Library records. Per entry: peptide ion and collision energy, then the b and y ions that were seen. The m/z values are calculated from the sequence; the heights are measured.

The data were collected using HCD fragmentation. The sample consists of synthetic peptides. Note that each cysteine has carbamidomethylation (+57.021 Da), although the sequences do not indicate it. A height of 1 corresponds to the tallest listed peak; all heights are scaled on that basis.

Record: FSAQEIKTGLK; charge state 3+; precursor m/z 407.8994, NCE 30
x=147.113 y=0.500 = y1
x=235.108 y=0.200 = b2
x=260.197 y=0.060 = y2
x=317.218 y=0.140 = y3
x=330.226 y=0.080 = y6 2+
x=418.266 y=0.400 = y4
x=458.777 y=0.310 = y8 2+
x=494.295 y=0.600 = y9 2+
x=537.811 y=1.000 = y10 2+
x=546.361 y=0.410 = y5
x=659.445 y=0.490 = y6
x=788.488 y=0.940 = y7
x=916.546 y=0.260 = y8

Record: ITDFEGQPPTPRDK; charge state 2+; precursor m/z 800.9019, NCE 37
x=147.113 y=0.080 = y1
x=215.139 y=0.100 = b2
x=330.166 y=0.160 = b3
x=405.727 y=0.030 = y7 2+
x=498.267 y=0.070 = y9 2+
x=515.294 y=0.150 = y4
x=616.341 y=0.030 = y5
x=713.394 y=0.170 = y6
x=810.447 y=1.000 = y7
x=938.505 y=0.030 = y8
x=995.527 y=0.290 = y9
x=1124.569 y=0.130 = y10
x=1271.638 y=0.050 = y11
x=1386.665 y=0.080 = y12

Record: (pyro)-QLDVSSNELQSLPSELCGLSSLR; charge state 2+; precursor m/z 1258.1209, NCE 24
x=175.119 y=0.050 = y1
x=288.203 y=0.020 = y2
x=375.235 y=0.050 = y3
x=439.219 y=0.040 = b4
x=462.267 y=0.100 = y4
x=526.251 y=0.050 = b5
x=632.373 y=0.040 = y6
x=727.326 y=0.020 = b7
x=792.403 y=0.060 = y7
x=856.368 y=0.280 = b8
x=905.487 y=0.060 = y8
x=969.452 y=0.140 = b9
x=1034.530 y=0.020 = y9
x=1097.511 y=0.060 = b10
x=1121.562 y=0.010 = y10
x=1184.543 y=0.100 = b11
x=1218.615 y=1.000 = y11
x=1331.699 y=0.100 = y12
x=1418.731 y=0.150 = y13
x=1546.789 y=0.060 = y14
x=1659.873 y=0.040 = y15

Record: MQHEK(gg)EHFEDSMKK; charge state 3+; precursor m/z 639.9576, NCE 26
x=147.113 y=0.130 = y1
x=260.106 y=0.200 = b2
x=275.208 y=0.070 = y2
x=397.165 y=0.100 = b3
x=493.280 y=0.070 = y4
x=517.727 y=0.110 = b7 2+
x=591.261 y=0.110 = b8 2+
x=608.307 y=0.060 = y5
x=655.783 y=0.050 = b9 2+
x=696.832 y=0.120 = y10 2+
x=713.296 y=0.130 = b10 2+
x=737.350 y=0.050 = y6
x=756.812 y=0.130 = b11 2+
x=761.354 y=0.190 = y11 2+
x=822.333 y=0.110 = b12 2+
x=829.883 y=1.000 = y12 2+
x=884.418 y=0.090 = y7
x=886.380 y=0.260 = b13 2+
x=893.912 y=0.060 = y13 2+

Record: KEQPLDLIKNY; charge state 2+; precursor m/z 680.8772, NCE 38
x=182.081 y=0.417 = y1
x=258.145 y=0.292 = b2
x=296.124 y=0.542 = y2
x=386.203 y=0.833 = b3
x=424.219 y=1.000 = y3
x=483.256 y=0.042 = b4
x=537.303 y=0.125 = y4
x=590.340 y=0.125 = b10 2+
x=596.340 y=0.250 = b5
x=650.387 y=0.042 = y5
x=711.367 y=0.875 = b6
x=765.414 y=0.083 = y6
x=824.451 y=0.958 = b7
x=937.535 y=0.750 = b8
x=975.551 y=0.208 = y8
x=1065.630 y=0.125 = b9

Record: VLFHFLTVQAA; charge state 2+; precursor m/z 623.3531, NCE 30
x=161.092 y=0.750 = y2
x=213.160 y=0.090 = b2
x=289.151 y=0.260 = y3
x=429.747 y=0.170 = b7 2+
x=479.281 y=0.130 = b8 2+
x=497.287 y=0.200 = b4
x=543.311 y=0.100 = b9 2+
x=644.355 y=0.400 = b5
x=757.440 y=0.490 = b6
x=858.487 y=1.000 = b7
x=957.556 y=0.500 = b8
x=1085.614 y=0.370 = b9

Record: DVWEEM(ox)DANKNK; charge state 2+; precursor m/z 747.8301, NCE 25
x=215.103 y=0.077 = b2
x=261.156 y=0.154 = y2
x=401.182 y=0.154 = b3
x=530.225 y=0.077 = b4
x=574.331 y=0.077 = y5
x=640.782 y=1.000 = y10 2+
x=690.317 y=0.154 = y11 2+
x=836.393 y=0.077 = y7
x=965.436 y=0.154 = y8
x=1094.478 y=0.154 = y9

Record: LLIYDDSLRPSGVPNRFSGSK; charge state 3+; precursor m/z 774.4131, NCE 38
x=147.113 y=0.100 = y1
x=227.175 y=1.000 = b2
x=234.145 y=0.050 = y2
x=291.166 y=0.090 = y3
x=340.259 y=0.030 = b3
x=341.188 y=0.040 = y6 2+
x=378.198 y=0.100 = y4
x=446.735 y=0.040 = y8 2+
x=525.267 y=0.080 = y5
x=616.823 y=0.040 = y12 2+
x=681.368 y=0.040 = y6
x=751.415 y=0.070 = y14 2+
x=794.931 y=0.570 = y15 2+
x=852.445 y=0.410 = y16 2+
x=892.464 y=0.270 = y8
x=909.958 y=0.290 = y17 2+
x=991.490 y=0.730 = y18 2+
x=1048.032 y=0.470 = y19 2+
x=1048.553 y=0.520 = y10
x=1135.585 y=0.030 = y11
x=1232.638 y=0.500 = y12

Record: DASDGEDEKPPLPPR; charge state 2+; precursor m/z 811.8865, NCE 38
x=175.119 y=0.100 = y1
x=187.071 y=0.170 = b2
x=272.172 y=0.040 = y2
x=274.103 y=0.030 = b3
x=369.224 y=0.360 = y3
x=389.130 y=0.030 = b4
x=446.152 y=0.020 = b5
x=482.309 y=0.030 = y4
x=575.194 y=0.020 = b6
x=579.361 y=0.160 = y5
x=617.825 y=0.020 = y11 2+
x=676.414 y=1.000 = y6
x=690.221 y=0.010 = b7
x=804.509 y=0.130 = y7
x=819.264 y=0.010 = b8
x=933.552 y=0.100 = y8
x=1044.412 y=0.020 = b10
x=1048.579 y=0.110 = y9
x=1177.621 y=0.020 = y10
x=1234.643 y=0.060 = y11
x=1349.670 y=0.030 = y12
x=1436.702 y=0.020 = y13